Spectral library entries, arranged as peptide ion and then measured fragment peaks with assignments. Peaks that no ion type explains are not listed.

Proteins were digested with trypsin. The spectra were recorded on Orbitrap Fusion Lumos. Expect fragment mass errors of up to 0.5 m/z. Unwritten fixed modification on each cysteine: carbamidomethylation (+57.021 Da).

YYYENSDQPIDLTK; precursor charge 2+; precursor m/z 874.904
129.05 4 y1-H2O
130.07 7 y1-NH3
147.06 10 y1
230.08 3 y2-H2O
248.14 11 y2
299.14 100 a2
327.12 31 b2
361.28 12 y3
476.24 22 y4
490.23 5 b3
589.23 3 y5
591.15 6 a4
668.43 4 y6-H2O
686.34 46 y6
796.50 6 y7-H2O
797.39 16 y7-NH3
814.44 7 y7
929.46 5 y8
1016.41 3 y9
Reliability: confident